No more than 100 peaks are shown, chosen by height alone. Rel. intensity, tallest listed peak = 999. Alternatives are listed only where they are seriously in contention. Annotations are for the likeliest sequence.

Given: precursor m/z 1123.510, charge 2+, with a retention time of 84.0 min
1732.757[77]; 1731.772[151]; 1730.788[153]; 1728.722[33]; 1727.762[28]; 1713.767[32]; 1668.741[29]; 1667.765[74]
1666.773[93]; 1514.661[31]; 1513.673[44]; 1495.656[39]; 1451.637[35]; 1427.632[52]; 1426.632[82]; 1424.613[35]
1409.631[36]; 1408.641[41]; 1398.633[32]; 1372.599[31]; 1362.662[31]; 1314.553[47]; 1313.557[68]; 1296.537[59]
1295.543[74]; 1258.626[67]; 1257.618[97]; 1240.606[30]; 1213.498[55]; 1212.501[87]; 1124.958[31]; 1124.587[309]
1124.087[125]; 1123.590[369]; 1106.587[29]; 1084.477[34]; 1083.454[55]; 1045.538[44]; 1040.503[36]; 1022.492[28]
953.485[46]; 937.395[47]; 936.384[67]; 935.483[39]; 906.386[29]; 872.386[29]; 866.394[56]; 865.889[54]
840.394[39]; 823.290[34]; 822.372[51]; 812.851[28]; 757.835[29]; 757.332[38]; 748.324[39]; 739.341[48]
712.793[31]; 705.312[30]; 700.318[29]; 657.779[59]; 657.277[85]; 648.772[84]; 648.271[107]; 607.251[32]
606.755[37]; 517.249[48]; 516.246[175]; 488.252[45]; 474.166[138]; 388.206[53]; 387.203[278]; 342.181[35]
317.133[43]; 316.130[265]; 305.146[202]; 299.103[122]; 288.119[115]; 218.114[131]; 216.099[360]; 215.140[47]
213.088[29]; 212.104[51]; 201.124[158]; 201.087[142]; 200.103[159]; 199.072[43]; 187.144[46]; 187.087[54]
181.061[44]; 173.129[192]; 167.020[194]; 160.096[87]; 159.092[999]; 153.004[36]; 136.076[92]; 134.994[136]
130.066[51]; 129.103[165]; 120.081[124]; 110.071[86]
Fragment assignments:
ion	m/z
y2	218.114
y3	305.146
y9	1045.538
y11	1257.618
y15	1730.788
y15^2	865.889
b2	201.124
b3	387.203
b4	516.246
b12	1451.637
y2-18	200.103
y2-17	201.087
y3-17	288.119
y15-64	1666.773
b15-17^2	906.386
a2	173.129
a4	488.252
int. TI-28	187.144
int. PN	212.104
int. DP	213.088
int. TI	215.140
int. SQ	216.099
int. WE	316.130
int. PNM[Oxidation]D	474.166
int. PDHLFE	739.341
immonium H	110.071
immonium F	120.081
immonium W	159.092
immonium W M+1	160.096
int. WE M+1	317.133
b3 M+1	388.206
b4 M+1	517.249
y15^2 M+1	866.394
y11 M+1	1258.626
y15-64 M+1	1667.765
Possible sequences:
- SLWEPNM[Oxidation]DPDHLFETISQA (prob. 0.99)
PTMs: oxidation on M7
Elemental formula: C99H144N24O34S
Calculated monoisotopic mass: 2244.9997 Da
Matched intensity: 53%
Cleavages seen: 8 of 18
Species: Homo sapiens
Measured neutral mass: 2245.005 Da
Stretches of unproven order: S1-L2, P5-D8, P9-D10, H11-L12, F13-I16, Q18-A19

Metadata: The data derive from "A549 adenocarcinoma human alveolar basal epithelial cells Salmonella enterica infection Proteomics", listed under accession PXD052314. Species listed for the study: Escherichia coli and Homo sapiens. Sample conditions: strain: A549; material: cells. Digestion protocol: none (no protease). Measured on Orbitrap Exploris 480 (HCD).